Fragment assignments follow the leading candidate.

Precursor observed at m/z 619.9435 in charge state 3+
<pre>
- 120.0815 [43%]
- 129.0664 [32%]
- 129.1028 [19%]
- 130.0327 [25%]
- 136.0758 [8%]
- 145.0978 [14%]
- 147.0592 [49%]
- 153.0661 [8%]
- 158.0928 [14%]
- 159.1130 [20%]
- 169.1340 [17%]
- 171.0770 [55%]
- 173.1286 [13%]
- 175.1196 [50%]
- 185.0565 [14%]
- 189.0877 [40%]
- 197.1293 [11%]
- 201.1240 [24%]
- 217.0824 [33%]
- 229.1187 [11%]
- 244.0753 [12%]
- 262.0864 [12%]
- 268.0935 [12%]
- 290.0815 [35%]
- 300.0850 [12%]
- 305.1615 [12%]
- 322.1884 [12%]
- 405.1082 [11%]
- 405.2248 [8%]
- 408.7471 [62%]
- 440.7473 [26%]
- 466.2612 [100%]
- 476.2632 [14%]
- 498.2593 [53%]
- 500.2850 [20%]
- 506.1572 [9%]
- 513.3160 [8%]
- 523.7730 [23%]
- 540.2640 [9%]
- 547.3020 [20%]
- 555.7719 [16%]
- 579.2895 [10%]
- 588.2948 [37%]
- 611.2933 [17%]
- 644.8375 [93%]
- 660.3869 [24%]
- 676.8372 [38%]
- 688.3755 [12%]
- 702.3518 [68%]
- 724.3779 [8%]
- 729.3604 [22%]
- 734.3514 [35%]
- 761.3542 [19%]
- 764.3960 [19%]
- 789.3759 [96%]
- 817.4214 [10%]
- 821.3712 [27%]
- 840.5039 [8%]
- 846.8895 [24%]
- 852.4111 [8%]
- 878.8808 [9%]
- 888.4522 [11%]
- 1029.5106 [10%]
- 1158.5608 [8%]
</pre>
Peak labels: 466.2612 [y8-CH4SO^2]; 789.3759 [y13-CH4SO^2]; 644.8375 [y11-CH4SO^2]; 702.3518 [y12-CH4SO^2]; 408.7471 [y7-CH4SO^2]; 498.2593 [y8^2]; 175.1196 [y1]; 120.0815 [F immonium]; 189.0877 [a2]; 676.8372 [y11^2]; 734.3514 [y12^2]; 217.0824 [b2]; 821.3712 [y13^2]; 440.7473 [y7^2]; 846.8895 [y14-CH4SO^2]; 660.3869 [y6-CH4SO]; 523.7730 [y9-CH4SO^2]; 547.3020 [y5-CH4SO]; 611.2933 [y5]; 555.7719 [y9^2]; 158.0928 [y1-NH3]; 476.2632 [y4-CH4SO]; 322.1884 [y2]; 305.1615 [y2-NH3]; 405.1082 [DC[+71.0371]D internal]; 878.8808 [y14^2]; 540.2640 [y4]; 506.1572 [b4]; 724.3779 [y6]; 405.2248 [y3-CH4SO]
Leading candidate: TDC[+71.0371]DIEDDRLAAM[+15.9949]FR [90%]
Protein's organism: Homo sapiens; Precursor neutral mass: 1856.809 Da

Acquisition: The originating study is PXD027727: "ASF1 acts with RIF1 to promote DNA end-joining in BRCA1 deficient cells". organism=Homo sapiens. Experimental condition: strain: HEK293T; material: cells; genotype: SFB tag knock-in at endogenous RIF1 N-terminus; treatment: bait: SFB-RIF1; extract: soluble fraction, tandem affinity purification. Peptides were generated by digestion with trypsin. How were the spectra acquired? On Q Exactive HF, using HCD.